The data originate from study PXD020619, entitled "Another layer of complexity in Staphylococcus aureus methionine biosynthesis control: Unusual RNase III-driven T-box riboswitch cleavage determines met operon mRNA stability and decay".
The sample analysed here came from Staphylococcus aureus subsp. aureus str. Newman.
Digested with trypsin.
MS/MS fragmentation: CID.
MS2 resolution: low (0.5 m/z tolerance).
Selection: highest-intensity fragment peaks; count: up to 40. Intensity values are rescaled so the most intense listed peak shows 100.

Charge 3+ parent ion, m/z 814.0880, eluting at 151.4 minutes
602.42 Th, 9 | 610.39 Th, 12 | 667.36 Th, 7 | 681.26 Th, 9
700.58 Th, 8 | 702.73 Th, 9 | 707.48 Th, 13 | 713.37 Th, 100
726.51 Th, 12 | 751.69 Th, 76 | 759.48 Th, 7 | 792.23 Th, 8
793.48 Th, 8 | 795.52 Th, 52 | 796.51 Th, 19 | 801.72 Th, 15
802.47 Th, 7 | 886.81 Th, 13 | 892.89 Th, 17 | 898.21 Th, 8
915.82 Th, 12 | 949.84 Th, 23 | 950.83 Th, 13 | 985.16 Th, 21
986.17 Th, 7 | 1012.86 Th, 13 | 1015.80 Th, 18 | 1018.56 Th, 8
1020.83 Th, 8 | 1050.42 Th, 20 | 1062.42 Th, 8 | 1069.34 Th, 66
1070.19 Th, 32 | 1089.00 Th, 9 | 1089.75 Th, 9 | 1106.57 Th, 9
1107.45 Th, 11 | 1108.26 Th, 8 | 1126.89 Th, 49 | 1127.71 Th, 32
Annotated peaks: nothing assigned
Possible sequences: unassigned